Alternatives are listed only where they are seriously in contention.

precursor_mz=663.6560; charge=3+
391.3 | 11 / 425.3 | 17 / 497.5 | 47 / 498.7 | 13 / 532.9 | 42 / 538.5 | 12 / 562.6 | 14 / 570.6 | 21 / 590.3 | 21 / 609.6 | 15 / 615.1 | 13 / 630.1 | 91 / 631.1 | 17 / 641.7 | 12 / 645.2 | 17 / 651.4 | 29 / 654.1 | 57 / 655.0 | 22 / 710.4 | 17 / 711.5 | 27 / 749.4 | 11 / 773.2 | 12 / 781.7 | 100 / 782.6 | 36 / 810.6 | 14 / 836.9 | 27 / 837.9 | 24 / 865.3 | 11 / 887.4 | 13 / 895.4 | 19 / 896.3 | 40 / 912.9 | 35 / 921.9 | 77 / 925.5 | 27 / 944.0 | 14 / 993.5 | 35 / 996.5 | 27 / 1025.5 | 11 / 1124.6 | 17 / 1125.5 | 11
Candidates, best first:
1. HSMELLVDAPM(ox)DM(ox)GLGIK, 0.99
Chemical formula: C84H141N21O28S3
Calculated mass: 1987.9417 Da
Mass error: +2.2 ppm
Observed mass: 1987.946 Da
What each peak is:
497.5	y9²⁺
532.9	y10²⁺
538.5	b10-H2O²⁺
590.3	y11²⁺
711.5	b6
749.4	y7
810.6	b7
836.9	b15²⁺
865.3	b16²⁺
896.3	y8
912.9	b17-H2O²⁺
921.9	b17²⁺
925.5	b8
993.5	y9
996.5	b9

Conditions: Species listed for the study: Bathymodiolus thermophilus and Bathymodiolus azoricus. The sample: material: gill tissue. Cleaved with trypsin. Expect fragment mass errors of up to 0.5 m/z.